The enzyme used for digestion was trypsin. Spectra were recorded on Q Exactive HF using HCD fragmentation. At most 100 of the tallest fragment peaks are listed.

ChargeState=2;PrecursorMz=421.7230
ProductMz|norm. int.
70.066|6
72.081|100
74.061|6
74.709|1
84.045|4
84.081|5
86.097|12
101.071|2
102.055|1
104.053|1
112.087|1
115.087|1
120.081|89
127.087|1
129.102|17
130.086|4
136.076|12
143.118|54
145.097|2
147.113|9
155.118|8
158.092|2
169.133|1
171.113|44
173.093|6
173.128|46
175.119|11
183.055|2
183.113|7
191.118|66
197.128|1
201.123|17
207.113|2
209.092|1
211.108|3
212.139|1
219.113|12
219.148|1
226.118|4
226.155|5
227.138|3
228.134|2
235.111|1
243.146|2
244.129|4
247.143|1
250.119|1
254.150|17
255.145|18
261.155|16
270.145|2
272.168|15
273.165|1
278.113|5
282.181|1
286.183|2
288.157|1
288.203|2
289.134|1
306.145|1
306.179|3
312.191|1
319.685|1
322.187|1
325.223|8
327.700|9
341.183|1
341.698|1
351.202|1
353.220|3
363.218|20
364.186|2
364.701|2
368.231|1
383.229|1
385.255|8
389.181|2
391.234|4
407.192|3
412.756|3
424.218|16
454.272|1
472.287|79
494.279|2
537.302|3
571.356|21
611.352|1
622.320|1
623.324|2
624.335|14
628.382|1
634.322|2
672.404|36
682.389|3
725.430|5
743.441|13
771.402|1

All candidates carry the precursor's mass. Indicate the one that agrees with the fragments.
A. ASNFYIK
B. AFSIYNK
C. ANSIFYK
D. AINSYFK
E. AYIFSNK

B - AFSIYNK.

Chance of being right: 99%
Assignments:
imm(K-NH3)	84.081
imm(L/I)	86.097
imm(F)	120.081
y1-H2O	129.102
y1-NH3	130.086
imm(Y)	136.076
y1	147.113
a2	191.118
b2	219.113
y2-H2O	243.146
y2-NH3	244.129
y2	261.155
b3	306.145
int SIY	364.186
y3-NH3	407.192
y3	424.218
y4	537.302
y5	624.335
y6	771.402
Probably mixed in: VATVSLPR (2+, m/z 421.76): b2 171.113, y1 175.119, y3 385.255, y4 472.287, y5 571.356, y6 672.404, y7 743.441